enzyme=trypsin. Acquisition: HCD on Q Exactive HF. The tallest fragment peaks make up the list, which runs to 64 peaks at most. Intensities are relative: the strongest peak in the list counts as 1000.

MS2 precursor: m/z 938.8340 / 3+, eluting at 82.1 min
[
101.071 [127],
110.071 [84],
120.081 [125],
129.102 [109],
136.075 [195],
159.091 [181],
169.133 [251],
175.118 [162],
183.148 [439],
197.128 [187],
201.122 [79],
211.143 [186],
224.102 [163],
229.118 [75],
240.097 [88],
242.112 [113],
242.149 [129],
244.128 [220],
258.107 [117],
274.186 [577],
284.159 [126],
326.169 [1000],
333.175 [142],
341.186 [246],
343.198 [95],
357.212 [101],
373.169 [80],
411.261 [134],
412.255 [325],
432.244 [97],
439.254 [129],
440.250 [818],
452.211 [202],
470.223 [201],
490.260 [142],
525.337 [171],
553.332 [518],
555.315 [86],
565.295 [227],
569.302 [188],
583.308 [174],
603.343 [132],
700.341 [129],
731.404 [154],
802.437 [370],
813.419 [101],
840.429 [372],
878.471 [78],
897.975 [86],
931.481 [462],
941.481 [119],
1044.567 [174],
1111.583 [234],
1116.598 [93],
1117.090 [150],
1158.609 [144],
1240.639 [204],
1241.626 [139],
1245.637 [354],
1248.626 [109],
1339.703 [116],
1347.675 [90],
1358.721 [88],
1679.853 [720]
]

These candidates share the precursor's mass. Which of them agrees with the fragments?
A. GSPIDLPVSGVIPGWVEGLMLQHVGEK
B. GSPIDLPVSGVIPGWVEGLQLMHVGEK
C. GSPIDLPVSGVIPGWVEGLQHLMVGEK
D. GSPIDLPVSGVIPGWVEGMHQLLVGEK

B

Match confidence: 99%
Assigned peaks:
- 101.071: imm Q
- 110.071: imm H
- 129.102: y1-18
- 159.091: imm W
- 224.102: b3-18
- 242.112: b3
- 244.128: internal VSG
- 284.159: internal PVS
- 326.169: internal PID
- 333.175: y3
- 343.198: internal VSGV
- 357.212: internal SGVI
- 412.255: internal GLQL
- 432.244: y4
- 439.254: internal PIDL
- 440.250: internal PVSGV
- 452.211: b5-18
- 470.223: b5
- 553.332: internal PVSGVI
- 555.315: a6
- 565.295: b6-18
- 569.302: y5
- 583.308: b6
- 700.341: y6
- 813.419: y7
- 840.429: y15^2
- 941.481: y8
- 1111.583: y10
- 1116.598: y21^2
- 1117.090: y21^2+i
- 1240.639: y11
- 1339.703: y12
- 1679.853: y15